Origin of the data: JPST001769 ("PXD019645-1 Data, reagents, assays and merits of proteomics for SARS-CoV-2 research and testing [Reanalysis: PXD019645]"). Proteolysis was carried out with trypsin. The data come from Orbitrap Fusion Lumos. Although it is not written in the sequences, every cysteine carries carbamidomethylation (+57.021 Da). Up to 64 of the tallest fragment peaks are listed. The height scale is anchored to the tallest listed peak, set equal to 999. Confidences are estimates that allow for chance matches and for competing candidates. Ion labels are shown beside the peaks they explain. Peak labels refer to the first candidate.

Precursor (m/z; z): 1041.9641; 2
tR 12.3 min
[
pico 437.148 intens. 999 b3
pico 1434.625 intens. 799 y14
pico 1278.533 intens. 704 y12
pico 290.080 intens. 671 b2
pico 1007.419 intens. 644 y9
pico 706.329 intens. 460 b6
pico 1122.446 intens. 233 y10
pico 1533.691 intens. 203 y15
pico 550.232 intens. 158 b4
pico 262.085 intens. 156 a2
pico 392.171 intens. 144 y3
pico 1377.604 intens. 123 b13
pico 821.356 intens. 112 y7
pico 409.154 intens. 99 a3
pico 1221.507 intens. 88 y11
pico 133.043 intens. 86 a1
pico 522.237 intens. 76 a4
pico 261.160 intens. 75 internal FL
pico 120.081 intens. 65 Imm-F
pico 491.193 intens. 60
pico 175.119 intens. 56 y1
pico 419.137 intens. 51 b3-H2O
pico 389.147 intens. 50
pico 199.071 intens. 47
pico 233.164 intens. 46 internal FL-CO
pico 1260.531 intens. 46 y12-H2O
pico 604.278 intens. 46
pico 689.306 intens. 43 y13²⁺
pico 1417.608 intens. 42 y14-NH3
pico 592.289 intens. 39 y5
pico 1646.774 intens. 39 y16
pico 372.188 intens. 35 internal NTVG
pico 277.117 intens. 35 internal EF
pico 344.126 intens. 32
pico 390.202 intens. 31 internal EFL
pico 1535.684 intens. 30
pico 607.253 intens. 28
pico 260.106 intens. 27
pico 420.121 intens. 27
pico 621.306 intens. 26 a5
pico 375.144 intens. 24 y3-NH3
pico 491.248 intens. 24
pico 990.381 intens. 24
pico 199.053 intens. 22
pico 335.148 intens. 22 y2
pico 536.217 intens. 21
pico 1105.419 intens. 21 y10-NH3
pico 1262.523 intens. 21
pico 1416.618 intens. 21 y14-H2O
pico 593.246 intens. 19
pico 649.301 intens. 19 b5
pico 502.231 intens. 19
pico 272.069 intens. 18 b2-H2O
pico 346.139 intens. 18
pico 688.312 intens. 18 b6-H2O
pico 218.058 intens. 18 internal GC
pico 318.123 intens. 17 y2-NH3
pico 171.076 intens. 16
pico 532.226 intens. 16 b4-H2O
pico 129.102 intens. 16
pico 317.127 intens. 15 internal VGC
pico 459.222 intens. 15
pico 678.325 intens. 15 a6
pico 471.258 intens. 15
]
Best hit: CEFLVGVGVDGEDNTVGCR
Est. probability: 99%
Alternatives: n/a
Modifications: only the fixed ones | Elemental formula: C85H135N25O32S2 | Calculated mass: 2081.9146 Da | Mass error: -0.5 ppm | Explained intensity: 92% | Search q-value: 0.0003 | Observed mass: 2081.914 Da | Order taken from the database: C1-E2, G11-E12, T15-V16